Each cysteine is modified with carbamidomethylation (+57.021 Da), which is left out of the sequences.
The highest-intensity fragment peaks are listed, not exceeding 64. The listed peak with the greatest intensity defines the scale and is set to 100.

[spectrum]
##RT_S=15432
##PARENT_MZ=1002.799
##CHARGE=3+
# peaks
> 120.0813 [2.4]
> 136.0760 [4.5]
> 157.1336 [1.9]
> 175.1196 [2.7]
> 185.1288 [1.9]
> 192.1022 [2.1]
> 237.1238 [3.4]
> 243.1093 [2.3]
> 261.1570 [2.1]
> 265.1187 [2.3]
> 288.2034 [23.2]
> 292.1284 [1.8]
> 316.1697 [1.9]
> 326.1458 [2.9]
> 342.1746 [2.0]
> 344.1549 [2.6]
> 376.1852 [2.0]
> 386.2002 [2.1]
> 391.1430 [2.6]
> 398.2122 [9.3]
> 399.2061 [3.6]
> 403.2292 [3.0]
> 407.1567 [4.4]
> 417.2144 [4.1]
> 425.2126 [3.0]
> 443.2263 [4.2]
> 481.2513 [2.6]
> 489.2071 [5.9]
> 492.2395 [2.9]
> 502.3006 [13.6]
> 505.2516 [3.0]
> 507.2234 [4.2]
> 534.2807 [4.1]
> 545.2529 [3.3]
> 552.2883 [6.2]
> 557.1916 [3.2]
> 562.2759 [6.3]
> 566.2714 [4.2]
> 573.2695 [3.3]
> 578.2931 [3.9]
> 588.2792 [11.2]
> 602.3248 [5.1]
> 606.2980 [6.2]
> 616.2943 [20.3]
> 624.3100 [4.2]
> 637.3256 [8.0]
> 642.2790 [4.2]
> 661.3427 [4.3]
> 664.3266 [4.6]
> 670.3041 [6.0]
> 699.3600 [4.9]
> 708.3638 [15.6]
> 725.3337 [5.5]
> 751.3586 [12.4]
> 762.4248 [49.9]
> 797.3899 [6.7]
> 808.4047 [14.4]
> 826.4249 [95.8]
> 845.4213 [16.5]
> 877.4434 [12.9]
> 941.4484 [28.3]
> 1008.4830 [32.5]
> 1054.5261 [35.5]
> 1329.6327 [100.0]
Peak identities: 261.1570 y2, 398.2122 y3, 545.2529 y4, 616.2943 y5, 826.4249 y7, 941.4484 y8, 1054.5261 y9, 265.1187 b2, 507.2234 b6, 606.2980 b7, 481.2513 y4-CH4SO, 552.2883 y5-CH4SO, 762.4248 y7-CH4SO, 489.2071 b6-H2O, 588.2792 b7-H2O, 237.1238 a2, 578.2931 a7, 243.1093 internal GGGA, 376.1852 internal FLD, 407.1567 internal YQD, 120.0813 immonium F, 136.0760 immonium Y
Top hit: YTGGGAVYQDLGNTCFTFLDPLAM[+15.9949]HNK
Certainty: 90%
Not ruled out: none in contention
Molecular formula: C133H196N34O42S2; Theoretical neutral mass: 3005.3688 Da; Intensity explained: 46%; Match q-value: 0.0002; From protein: lipoate--protein ligase (BN1205_019270, V4ZW02); Position in protein: 196-222

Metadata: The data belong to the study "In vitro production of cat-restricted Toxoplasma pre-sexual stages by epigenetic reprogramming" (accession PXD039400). The study covers Homo sapiens and Toxoplasma gondii RH. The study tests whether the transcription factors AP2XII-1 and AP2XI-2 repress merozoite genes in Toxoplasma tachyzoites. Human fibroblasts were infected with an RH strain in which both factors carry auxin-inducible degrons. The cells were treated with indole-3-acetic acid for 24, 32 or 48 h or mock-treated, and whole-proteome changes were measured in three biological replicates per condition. Sample conditions: strain: RH AP2XII-1 mAID / AP2XI-2 mAID; material: infected human foreskin fibroblast cells; genotype: AP2XII-1 and AP2XI-2 conditional double knockdown (auxin-inducible degron); treatment: indole-3-acetic acid (AP2 depletion); time: 48 h; medium: DMEM with 10% fetal bovine serum. The proteins were cleaved with trypsin. Recorded on Q Exactive HF.